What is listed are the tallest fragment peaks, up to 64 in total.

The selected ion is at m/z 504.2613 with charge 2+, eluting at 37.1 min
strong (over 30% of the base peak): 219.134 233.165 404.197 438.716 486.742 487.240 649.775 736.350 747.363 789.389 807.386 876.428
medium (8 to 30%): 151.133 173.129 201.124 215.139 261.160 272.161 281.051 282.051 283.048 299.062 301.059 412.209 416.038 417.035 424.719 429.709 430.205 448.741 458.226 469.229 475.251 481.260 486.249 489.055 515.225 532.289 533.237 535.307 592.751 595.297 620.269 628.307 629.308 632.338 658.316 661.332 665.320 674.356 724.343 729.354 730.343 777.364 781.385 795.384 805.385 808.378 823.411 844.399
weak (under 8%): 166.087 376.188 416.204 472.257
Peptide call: FLDREQSI
Certainty: 99%
PTMs: none
Elemental formula: C44H70N12O15
Mass error: -0.3 ppm
Share of listed intensity explained: 39%
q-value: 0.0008
From protein: Cytosolic Fe-S cluster assembly factor NUBP2 (NUBP2, Q9Y5Y2)
Species: Homo sapiens
Annotated peaks:
219.134 → y2 +SI
632.338 → y5 +REQ
747.363 → y6 +D
261.160 → b2 +FL
376.188 → b3 +D
532.289 → b4 +R
661.332 → b5 +E
789.389 → b6 +Q
876.428 → b7 +S
438.716 → b7++
201.124 → y2-H2O
458.226 → y4-H2O
729.354 → y6-H2O
730.343 → y6-NH3
429.709 → b7-H2O++
430.205 → b7-NH3++
233.165 → a2
Likely interfering peptide: GEVEGHPVW, charge 2, m/z 505.24; its peaks: y5 595.297, y6 724.343, b8 805.385, y7 823.411

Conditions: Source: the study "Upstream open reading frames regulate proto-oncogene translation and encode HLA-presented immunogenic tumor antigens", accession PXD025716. The material is from Homo sapiens. Proteolytic digestion was not part of the sample preparation. The spectra were recorded with CID fragmentation.